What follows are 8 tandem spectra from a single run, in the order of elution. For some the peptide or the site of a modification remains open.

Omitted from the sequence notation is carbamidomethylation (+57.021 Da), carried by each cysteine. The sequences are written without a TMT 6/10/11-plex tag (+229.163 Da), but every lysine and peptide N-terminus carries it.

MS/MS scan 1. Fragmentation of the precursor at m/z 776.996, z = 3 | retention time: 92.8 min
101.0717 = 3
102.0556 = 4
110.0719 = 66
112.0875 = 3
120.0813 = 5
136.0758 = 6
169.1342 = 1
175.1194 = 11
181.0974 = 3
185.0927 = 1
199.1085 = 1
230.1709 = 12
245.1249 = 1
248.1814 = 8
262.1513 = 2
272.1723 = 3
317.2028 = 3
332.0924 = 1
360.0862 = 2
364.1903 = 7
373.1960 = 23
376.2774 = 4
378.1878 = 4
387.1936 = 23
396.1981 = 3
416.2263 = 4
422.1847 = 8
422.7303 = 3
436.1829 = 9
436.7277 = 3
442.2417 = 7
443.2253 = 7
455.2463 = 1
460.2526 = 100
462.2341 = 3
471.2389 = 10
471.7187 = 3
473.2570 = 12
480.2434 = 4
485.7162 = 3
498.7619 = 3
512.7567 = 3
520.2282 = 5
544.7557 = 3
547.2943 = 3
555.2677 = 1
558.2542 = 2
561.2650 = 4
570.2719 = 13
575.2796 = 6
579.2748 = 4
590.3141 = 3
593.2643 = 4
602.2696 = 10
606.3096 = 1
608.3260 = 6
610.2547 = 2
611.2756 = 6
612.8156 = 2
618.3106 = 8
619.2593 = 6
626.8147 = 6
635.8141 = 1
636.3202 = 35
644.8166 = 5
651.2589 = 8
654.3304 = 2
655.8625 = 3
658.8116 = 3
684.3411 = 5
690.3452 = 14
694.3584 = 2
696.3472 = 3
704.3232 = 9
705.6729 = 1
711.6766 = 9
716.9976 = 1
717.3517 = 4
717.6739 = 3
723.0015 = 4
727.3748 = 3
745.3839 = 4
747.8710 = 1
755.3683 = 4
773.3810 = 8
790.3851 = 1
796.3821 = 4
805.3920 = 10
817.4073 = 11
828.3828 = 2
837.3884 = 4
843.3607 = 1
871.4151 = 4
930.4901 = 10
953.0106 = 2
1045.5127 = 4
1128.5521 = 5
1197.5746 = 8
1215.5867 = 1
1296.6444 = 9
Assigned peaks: y1 +R 175.1194 | y2 +S 262.1513 | y4 +PT 460.2526 | y5 +D 575.2796 | y6 +E 704.3232 | y7 +L 817.4073 | y8 +L 930.4901 | y9 +D 1045.5127 | b1 +S 317.2028 | b5²⁺ 436.1829 | b6²⁺ +V 485.7162 | y2-NH3 245.1249 | y4-H2O 442.2417 | y4-NH3 443.2253 | y5-NH3 558.2542 | y10-CH4SO 1128.5521 | b3-H3PO4 473.2570 | b4-H3PO4 636.3202 | b5-H3PO4 773.3810 | b5-H3PO4²⁺ 387.1936 | b6-H3PO4²⁺ 436.7277 | b7-H3PO4²⁺ 520.2282 | b9-H3PO4²⁺ 651.2589 | internal-PT-H2O 181.0974 | internal-PT 199.1085 | imm(E) 102.0556 | imm(H) 110.0719 | imm(R-NH3) 112.0875 | imm(Y) 136.0758 | tag ion 230.1709
ID: SSS(+79.97)YHVS(+79.97)M(+15.99)DLLEDPTSR
Certainty: low
Close rivals: SS(+79.97)SYHVS(+79.97)M(+15.99)DLLEDPTSR - low
The fragments leave the site open.

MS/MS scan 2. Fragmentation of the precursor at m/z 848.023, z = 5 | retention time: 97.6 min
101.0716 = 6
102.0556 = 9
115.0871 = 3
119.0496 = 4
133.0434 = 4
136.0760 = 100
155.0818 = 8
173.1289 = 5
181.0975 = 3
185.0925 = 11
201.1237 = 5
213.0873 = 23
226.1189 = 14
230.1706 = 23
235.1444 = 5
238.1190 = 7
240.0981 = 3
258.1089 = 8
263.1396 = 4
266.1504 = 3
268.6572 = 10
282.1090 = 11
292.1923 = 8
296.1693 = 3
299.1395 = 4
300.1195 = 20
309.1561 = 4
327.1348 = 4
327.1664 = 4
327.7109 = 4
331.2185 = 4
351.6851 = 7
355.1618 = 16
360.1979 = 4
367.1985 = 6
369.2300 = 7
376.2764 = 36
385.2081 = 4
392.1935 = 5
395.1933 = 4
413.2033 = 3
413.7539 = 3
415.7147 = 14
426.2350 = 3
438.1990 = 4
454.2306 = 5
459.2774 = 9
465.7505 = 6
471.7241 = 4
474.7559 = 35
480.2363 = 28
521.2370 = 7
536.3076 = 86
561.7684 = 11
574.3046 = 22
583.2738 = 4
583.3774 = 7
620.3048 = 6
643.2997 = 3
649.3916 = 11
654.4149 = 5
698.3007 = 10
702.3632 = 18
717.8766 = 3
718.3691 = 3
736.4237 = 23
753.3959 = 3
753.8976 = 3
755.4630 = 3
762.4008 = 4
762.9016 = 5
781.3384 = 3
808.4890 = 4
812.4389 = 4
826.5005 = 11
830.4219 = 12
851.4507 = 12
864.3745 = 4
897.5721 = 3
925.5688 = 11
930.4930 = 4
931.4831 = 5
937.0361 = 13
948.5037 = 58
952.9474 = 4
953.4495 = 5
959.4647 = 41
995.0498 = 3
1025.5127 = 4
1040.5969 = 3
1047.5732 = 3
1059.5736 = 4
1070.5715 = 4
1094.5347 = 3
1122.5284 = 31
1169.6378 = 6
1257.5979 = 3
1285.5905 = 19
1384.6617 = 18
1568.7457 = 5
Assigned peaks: y1 +K 376.2764 | y2 +C 536.3076 | y2²⁺ 268.6572 | y3 +L 649.3916 | y4 +S 736.4237 | y5 +D 851.4507 | y6 +P 948.5037 | y6²⁺ 474.7559 | y7 +V 1047.5732 | y13²⁺ 937.0361 | b1 +T 331.2185 | b2 +Q 459.2774 | b3 +D 574.3046 | b4 +Q 702.3632 | b5 +Q 830.4219 | b6 +E 959.4647 | b7 +Y 1122.5284 | b8 +Y 1285.5905 | b9 +V 1384.6617 | y4-NH3²⁺ 360.1979 | y6-H2O 930.4930 | y6-NH3 931.4831 | y6-H2O²⁺ 465.7505 | b11-H3PO4 1568.7457 | a7 1094.5347 | a8 1257.5979 | internal-PG 155.0818 | internal-VT-CO 173.1289 | internal-DP-CO 185.0925 | internal-VT 201.1237 | internal-DP 213.0873 | internal-PQ 226.1189 | internal-YV-CO 235.1444 | internal-QE-H2O 240.0981 | internal-QE 258.1089 | internal-YV 263.1396 | internal-PDS-H2O 282.1090 | internal-YY-CO 299.1395 | internal-PDS 300.1195 | internal-YY 327.1348 | internal-PGAE 355.1618 | internal-PDSL 413.2033 | internal-PGAEV 454.2306 | internal-PGAEVE 583.2738 | internal-PQK 583.3774 | internal-PQKA 654.4149 | internal-PQKAT 755.4630 | internal-PQKATA 826.5005 | imm(Q) 101.0716 | imm(E) 102.0556 | imm(C(cam)) 133.0434 | imm(Y) 136.0760 | tag ion 230.1706
ID: TQDQQEYYVTT(+79.97)PGAEVEDPQKATAVPDSLCK
Certainty: moderate
Close rivals: TQDQQEYYVT(+79.97)TPGAEVEDPQKATAVPDSLCK - very low
The fragments leave the site open.

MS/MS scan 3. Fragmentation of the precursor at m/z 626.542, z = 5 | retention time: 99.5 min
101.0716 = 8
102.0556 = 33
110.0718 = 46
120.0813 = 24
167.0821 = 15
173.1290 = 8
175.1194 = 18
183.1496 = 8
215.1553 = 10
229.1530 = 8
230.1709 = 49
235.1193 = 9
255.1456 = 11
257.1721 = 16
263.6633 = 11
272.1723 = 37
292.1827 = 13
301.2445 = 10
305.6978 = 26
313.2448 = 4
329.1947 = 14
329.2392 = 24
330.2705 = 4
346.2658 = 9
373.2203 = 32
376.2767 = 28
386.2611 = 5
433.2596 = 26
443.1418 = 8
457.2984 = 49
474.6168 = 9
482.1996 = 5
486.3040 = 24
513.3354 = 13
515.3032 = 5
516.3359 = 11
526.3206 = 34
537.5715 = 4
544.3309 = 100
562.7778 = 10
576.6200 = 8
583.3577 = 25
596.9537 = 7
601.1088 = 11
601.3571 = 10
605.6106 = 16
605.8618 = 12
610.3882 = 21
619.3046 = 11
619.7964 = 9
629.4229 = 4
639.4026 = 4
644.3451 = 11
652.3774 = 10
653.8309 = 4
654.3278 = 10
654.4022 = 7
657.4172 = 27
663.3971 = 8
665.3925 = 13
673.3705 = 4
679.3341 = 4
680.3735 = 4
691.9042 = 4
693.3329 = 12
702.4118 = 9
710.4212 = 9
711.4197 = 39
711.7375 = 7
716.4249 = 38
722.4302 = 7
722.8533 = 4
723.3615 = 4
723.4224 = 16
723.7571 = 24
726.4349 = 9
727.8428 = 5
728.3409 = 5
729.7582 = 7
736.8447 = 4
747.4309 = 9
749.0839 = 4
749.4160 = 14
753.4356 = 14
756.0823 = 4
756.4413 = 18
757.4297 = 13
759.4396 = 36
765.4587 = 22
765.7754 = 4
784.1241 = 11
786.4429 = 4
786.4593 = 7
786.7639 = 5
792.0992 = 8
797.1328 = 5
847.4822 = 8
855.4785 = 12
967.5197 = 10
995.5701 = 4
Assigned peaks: y1 +R 175.1194 | y2 +P 272.1723 | y3 +T 373.2203 | y4 +L 486.3040 | y5 +P 583.3577 | y5²⁺ 292.1827 | b1 +V 329.2392 | b2 +Q 457.2984 | b3 +S 544.3309 | b4 +L 657.4172 | b5 +E 786.4593 | b8²⁺ +GEK 665.3925 | b14³⁺ 756.0823 | y2-NH3 255.1456 | y6-H3PO4 652.3774 | y7-H3PO4 765.4587 | y9-H3PO4 967.5197 | y11-H3PO4²⁺ 711.4197 | b3-H2O 526.3206 | b4-H2O 639.4026 | b10-H3PO4²⁺ 756.4413 | a1 301.2445 | a3 516.3359 | a4 629.4229 | internal-EGEK 673.3705 | imm(Q) 101.0716 | imm(E) 102.0556 | tag ion 230.1709
ID: VQSLEGEKLS(+79.97)PKSDIS(+79.97)PLTPR
Certainty: very high

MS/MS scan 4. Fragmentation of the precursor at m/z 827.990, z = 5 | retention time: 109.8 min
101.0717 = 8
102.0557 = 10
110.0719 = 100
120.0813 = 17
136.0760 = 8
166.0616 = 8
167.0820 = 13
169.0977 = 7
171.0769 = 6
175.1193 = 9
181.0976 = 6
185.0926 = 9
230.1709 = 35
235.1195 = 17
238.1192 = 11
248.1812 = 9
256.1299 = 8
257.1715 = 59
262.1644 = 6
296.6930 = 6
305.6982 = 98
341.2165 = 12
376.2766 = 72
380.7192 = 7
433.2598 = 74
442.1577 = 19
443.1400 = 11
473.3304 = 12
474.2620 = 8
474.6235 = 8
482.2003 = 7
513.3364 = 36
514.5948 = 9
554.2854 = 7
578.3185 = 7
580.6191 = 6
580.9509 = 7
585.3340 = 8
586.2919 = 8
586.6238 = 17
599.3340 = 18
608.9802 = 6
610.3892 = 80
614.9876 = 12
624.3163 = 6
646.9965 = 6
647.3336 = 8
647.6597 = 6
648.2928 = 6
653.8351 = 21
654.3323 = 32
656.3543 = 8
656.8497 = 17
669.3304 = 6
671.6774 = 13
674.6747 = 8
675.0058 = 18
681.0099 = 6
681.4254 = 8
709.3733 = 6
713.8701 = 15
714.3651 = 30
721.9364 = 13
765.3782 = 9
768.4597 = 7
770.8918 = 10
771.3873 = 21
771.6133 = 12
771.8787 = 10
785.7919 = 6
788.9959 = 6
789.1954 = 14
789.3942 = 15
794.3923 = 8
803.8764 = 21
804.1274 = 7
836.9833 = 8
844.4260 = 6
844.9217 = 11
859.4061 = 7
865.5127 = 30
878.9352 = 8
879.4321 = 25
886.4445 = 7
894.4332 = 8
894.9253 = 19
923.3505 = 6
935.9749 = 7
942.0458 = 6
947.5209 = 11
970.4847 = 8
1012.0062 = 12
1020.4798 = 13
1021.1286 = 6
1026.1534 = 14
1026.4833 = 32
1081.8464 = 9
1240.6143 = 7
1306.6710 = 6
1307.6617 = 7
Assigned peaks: y1 +K 376.2766 | y2 +H 513.3364 | y2²⁺ 257.1715 | y3 +P 610.3892 | y3²⁺ 305.6982 | y4 +A 681.4254 | y4²⁺ 341.2165 | y5 +S 768.4597 | y6 +P 865.5127 | y6²⁺ 433.2598 | y10 1306.6710 | y10²⁺ 653.8351 | y13²⁺ +GSH 794.3923 | y15²⁺ +AE 894.4332 | b6 947.5209 | b6²⁺ 474.2620 | b8²⁺ +LH 599.3340 | b9²⁺ +N 656.3543 | b10²⁺ +D 713.8701 | b11²⁺ +N 770.8918 | b12²⁺ +F 844.4260 | b13-H3PO4²⁺ 878.9352 | internal-PS-H2O 167.0820 | internal-AP 169.0977 | internal-PS 185.0926 | internal-HP 235.1195 | internal-PSA-H2O 238.1192 | internal-PSA 256.1299 | internal-PNDD 442.1577 | imm(E) 102.0557 | imm(H) 110.0719 | imm(F) 120.0813 | tag ion 230.1709 | y10²⁺ isotope 654.3323 | b12²⁺ isotope 844.9217
ID: FRTPSELHNDNFS(+79.97)LS(+79.97)TIAEGSHPNDDPSAPHK
Certainty: low
Close rivals: FRTPSELHNDNFS(+79.97)LST(+79.97)IAEGSHPNDDPSAPHK - very low
The fragments leave the site open.

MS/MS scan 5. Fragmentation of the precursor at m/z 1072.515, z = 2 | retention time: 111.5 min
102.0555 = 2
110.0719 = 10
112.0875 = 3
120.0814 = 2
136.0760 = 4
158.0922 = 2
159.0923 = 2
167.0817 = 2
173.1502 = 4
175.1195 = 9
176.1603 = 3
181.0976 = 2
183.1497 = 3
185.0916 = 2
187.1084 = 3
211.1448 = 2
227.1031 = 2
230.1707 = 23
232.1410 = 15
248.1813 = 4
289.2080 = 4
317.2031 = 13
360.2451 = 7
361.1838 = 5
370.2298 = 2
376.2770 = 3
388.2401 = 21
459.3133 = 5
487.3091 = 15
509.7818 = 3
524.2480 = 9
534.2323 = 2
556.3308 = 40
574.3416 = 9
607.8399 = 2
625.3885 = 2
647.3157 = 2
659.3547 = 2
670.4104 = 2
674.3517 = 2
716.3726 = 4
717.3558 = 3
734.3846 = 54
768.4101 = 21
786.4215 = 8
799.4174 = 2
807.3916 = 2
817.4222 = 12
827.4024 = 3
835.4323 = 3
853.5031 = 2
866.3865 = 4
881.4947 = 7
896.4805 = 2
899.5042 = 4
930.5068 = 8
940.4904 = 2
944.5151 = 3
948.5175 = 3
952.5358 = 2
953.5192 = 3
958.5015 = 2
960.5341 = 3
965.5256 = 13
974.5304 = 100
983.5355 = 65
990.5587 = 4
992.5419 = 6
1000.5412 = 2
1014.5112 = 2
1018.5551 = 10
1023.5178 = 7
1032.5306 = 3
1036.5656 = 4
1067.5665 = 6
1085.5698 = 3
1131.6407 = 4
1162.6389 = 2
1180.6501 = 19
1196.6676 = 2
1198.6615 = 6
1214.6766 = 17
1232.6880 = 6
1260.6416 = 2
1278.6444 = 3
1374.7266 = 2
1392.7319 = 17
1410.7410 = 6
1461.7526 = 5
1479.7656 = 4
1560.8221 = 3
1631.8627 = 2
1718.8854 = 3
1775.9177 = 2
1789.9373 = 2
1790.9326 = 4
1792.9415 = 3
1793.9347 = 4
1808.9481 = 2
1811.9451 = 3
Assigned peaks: y1 +R 175.1195 | y2 +G 232.1410 | y3 +E 361.1838 | y4 +Y 524.2480 | y6 +PI 734.3846 | b1 +S 317.2031 | b2 +A 388.2401 | b3 +V 487.3091 | b6 +S(+79.97)PD 866.3865 | y1-NH3 158.0922 | y6-H2O 716.3726 | y6-NH3 717.3558 | y7-H3PO4 817.4222 | y8-H3PO4 930.5068 | y9-H3PO4 1067.5665 | y10-H3PO4 1180.6501 | y12-H3PO4 1392.7319 | b2-H2O 370.2298 | b4-H3PO4 556.3308 | b6-H3PO4 768.4101 | b7-H3PO4 881.4947 | b8-H3PO4 1018.5551 | b8-H3PO4²⁺ 509.7818 | b9-H3PO4 1131.6407 | a1 289.2080 | a2 360.2451 | a3 459.3133 | parent-H3PO4²⁺ 1023.5178 | internal-PI-CO 183.1497 | internal-PI 211.1448 | imm(E) 102.0555 | imm(H) 110.0719 | imm(R-NH3) 112.0875 | imm(Y) 136.0760 | tag ion 230.1707
ID: SAVS(+79.97)PDLHIT(+79.97)PIYEGR
Certainty: very high

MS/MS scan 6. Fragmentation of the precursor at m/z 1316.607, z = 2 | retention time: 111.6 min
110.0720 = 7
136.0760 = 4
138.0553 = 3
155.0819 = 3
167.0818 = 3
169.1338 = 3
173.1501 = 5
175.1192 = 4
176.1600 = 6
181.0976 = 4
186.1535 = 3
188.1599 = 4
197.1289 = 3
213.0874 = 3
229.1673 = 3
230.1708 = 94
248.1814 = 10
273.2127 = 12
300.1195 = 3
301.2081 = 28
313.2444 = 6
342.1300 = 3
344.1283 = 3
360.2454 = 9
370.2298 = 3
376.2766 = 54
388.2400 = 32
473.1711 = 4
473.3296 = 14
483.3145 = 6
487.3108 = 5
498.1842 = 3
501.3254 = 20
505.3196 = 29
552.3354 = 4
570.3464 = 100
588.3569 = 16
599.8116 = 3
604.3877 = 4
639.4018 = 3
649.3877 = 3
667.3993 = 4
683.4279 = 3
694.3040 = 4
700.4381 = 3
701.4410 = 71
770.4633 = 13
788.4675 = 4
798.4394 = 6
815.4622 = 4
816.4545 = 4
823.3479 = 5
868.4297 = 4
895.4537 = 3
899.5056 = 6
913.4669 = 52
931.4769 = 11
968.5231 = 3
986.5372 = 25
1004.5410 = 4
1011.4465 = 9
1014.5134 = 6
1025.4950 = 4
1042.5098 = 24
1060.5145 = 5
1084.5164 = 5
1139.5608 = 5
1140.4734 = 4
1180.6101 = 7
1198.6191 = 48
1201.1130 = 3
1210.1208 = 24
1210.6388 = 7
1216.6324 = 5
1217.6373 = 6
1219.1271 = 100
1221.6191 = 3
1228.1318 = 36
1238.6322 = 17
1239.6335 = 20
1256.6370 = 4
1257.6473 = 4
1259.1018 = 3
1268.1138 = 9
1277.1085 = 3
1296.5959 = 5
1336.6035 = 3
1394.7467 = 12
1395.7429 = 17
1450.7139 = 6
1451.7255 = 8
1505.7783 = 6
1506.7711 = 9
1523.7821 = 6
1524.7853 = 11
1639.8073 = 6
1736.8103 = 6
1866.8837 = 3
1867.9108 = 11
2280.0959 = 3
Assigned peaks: y1 +K 376.2766 | y2 +E 505.3196 | y3 +V 604.3877 | y4 +P 701.4410 | y7 +SES(+79.97) 1084.5164 | y9 +PD 1296.5959 | b1 +A 301.2081 | b2 +S 388.2400 | b3 +L 501.3254 | b7 1011.4465 | b10 +EPV 1336.6035 | y2-H2O 487.3108 | y4-H2O 683.4279 | y5-H3PO4 770.4633 | y6-H3PO4 899.5056 | y7-H3PO4 986.5372 | y9-H3PO4 1198.6191 | y9-H3PO4²⁺ 599.8116 | y11-H3PO4 1394.7467 | y12-H3PO4 1523.7821 | b2-H2O 370.2298 | b3-H2O 483.3145 | b4-H3PO4 570.3464 | b5-H3PO4 667.3993 | b6-H3PO4 798.4394 | b7-H3PO4 913.4669 | b8-H3PO4 1042.5098 | b9-H3PO4 1139.5608 | b10-H3PO4 1238.6322 | b12-H3PO4 1450.7139 | a1 273.2127 | a2 360.2454 | a3 473.3296 | internal-PV-CO 169.1338 | internal-PV 197.1289 | internal-PD 213.0874 | internal-PDS 300.1195 | internal-DEP 342.1300 | internal-PMD 344.1283 | internal-PMDE 473.1711 | tag ion 230.1708 | b10-H3PO4 isotope 1239.6335 | y11-H3PO4 isotope 1395.7429 | b12-H3PO4 isotope 1451.7255
ID: ASLS(+79.97)PMDEPVPDSES(+79.97)PVEK
Certainty: very high

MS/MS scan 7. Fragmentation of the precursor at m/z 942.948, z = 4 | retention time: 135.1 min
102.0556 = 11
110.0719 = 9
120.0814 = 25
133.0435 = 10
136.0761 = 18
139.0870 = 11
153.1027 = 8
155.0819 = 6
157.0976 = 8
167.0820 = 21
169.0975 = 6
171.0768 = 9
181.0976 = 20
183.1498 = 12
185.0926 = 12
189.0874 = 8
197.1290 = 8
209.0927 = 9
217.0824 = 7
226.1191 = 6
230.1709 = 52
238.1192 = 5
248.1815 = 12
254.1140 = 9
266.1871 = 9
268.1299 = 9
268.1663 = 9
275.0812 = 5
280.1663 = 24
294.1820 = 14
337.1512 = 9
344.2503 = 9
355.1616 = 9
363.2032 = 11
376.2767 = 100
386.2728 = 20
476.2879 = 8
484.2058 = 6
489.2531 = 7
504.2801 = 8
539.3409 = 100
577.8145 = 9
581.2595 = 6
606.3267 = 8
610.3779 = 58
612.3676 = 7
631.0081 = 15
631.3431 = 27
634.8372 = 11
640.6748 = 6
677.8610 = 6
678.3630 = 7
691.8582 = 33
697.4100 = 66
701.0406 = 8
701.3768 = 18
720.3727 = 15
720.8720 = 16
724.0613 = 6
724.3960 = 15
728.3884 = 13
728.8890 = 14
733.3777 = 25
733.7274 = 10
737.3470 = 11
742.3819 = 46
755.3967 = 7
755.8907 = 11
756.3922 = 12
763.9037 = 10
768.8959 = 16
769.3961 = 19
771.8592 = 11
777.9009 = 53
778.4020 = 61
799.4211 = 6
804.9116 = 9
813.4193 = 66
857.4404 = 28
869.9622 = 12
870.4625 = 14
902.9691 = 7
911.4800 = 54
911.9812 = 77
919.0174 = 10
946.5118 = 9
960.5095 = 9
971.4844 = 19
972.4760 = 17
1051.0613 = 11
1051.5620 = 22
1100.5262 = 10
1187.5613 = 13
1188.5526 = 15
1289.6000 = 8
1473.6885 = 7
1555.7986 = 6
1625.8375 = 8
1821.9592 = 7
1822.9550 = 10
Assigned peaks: y1 +K 376.2767 | y2 +Y 539.3409 | y3 +A 610.3779 | y4 +S 697.4100 | y5 +C 857.4404 | y6 +N 971.4844 | y7 +E 1100.5262 | y8 +S 1187.5613 | b1 +R 386.2728 | b3 +PE 612.3676 | b6²⁺ +FFT 504.2801 | b7²⁺ +F 577.8145 | b8²⁺ +G 606.3267 | b9²⁺ +G 634.8372 | b10²⁺ +N 691.8582 | b11²⁺ +T 742.3819 | b12²⁺ +A 777.9009 | b13 +A 1625.8375 | b13²⁺ 813.4193 | b14²⁺ +L 869.9622 | b11-H2O²⁺ 733.3777 | b12-H2O²⁺ 768.8959 | b13-NH3²⁺ 804.9116 | b15-H3PO4 1821.9592 | b15-H3PO4²⁺ 911.4800 | b19-H2O²⁺ 1188.5526 | internal-PS-CO 157.0976 | internal-PS-H2O 167.0820 | internal-ST-H2O 171.0768 | internal-PS 185.0926 | internal-ST 189.0874 | internal-SE 217.0824 | internal-NC 275.0812 | imm(E) 102.0556 | imm(F) 120.0814 | imm(C(cam)) 133.0435 | imm(Y) 136.0761 | tag ion 230.1709 | b12-H2O²⁺ isotope 769.3961 | b12²⁺ isotope 778.4020 | b14²⁺ isotope 870.4625 | b15-H3PO4²⁺ isotope 911.9812 | b15-H3PO4 isotope 1822.9550
ID: RPEFFTFGGNTAALT(+79.97)PLS(+79.97)PSTSENCSAYK
Certainty: moderate
Close rivals: RPEFFTFGGNTAALT(+79.97)PLSPS(+79.97)TSENCSAYK - very low; RPEFFTFGGNTAALT(+79.97)PLSPST(+79.97)SENCSAYK - very low
The fragments leave the site open.

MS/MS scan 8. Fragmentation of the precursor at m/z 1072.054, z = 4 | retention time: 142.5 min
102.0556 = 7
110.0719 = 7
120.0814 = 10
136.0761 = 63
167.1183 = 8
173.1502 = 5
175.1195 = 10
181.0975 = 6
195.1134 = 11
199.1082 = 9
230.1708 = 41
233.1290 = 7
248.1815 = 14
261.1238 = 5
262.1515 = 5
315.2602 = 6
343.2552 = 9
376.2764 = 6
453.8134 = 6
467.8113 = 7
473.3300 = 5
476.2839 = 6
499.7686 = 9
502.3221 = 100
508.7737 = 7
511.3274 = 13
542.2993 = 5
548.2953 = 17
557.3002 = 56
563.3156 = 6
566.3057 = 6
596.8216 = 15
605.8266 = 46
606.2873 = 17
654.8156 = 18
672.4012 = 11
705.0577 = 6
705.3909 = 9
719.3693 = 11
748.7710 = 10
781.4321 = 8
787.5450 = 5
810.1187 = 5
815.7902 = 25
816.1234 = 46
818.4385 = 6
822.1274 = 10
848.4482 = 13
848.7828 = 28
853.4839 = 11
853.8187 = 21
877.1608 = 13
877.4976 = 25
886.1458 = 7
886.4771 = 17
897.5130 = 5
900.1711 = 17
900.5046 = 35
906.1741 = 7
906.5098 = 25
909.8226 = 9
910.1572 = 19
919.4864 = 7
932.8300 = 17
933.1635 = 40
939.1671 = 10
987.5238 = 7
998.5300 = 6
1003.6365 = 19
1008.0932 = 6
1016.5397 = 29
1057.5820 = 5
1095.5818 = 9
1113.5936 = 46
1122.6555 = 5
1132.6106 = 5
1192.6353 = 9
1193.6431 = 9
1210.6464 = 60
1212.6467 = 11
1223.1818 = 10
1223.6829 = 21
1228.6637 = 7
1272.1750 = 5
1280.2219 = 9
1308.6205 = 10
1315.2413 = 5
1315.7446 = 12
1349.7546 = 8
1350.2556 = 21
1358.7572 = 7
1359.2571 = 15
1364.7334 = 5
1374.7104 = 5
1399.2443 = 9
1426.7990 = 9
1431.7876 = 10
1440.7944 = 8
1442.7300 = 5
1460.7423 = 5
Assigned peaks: y1 +R 175.1195 | y2 +S 262.1515 | y4 +LT 476.2839 | y5 +S 563.3156 | y11²⁺ 606.2873 | y12 +P 1308.6205 | y12²⁺ 654.8156 | b1 +I 343.2552 | b3 +SK 787.5450 | b4²⁺ +F 467.8113 | b8 1440.7944 | b12³⁺ 705.0577 | b16²⁺ 1272.1750 | b16³⁺ 848.4482 | b17³⁺ +L 886.1458 | b18³⁺ +A 909.8226 | y7-H3PO4 719.3693 | y8-H3PO4 818.4385 | y9-H3PO4 919.4864 | y10-H3PO4 1016.5397 | y10-H3PO4²⁺ 508.7737 | y11-H3PO4 1113.5936 | y11-H3PO4²⁺ 557.3002 | y12-H3PO4 1210.6464 | y12-H3PO4²⁺ 605.8266 | y14-H3PO4 1460.7423 | b5-H3PO4 1003.6365 | b5-H3PO4²⁺ 502.3221 | b12-H3PO4²⁺ 1008.0932 | b16-H3PO4²⁺ 1223.1818 | b18-H3PO4²⁺ 1315.2413 | b19-H3PO4²⁺ 1358.7572 | b19-NH3²⁺ 1399.2443 | a1 315.2602 | internal-PP-CO 167.1183 | internal-PT-H2O 181.0975 | internal-PP 195.1134 | internal-PT 199.1082 | internal-YP-CO 233.1290 | internal-YP 261.1238 | imm(E) 102.0556 | imm(F) 120.0814 | imm(Y) 136.0761 | tag ion 230.1708 | b12³⁺ isotope 705.3909 | b16³⁺ isotope 848.7828 | b17³⁺ isotope 886.4771 | b18³⁺ isotope 910.1572 | b16-H3PO4²⁺ isotope 1223.6829 | b18-H3PO4²⁺ isotope 1315.7446 | b19-H3PO4²⁺ isotope 1359.2571
ID: ISKFS(+79.97)PIEEAKDVESDLASYPPPTVSS(+79.97)SLTSR
Certainty: low
Close rivals: ISKFS(+79.97)PIEEAKDVESDLASYPPPTVS(+79.97)SSLTSR - low
The fragments leave the site open.

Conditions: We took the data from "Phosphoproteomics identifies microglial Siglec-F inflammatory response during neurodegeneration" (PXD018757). Taxonomy: Mus musculus. Conditions of this sample: method: TMT labelled, phosphopeptide enrichment, LC-MS/MS. Proteins were subjected to digestion with trypsin. Fragmentation was done with HCD.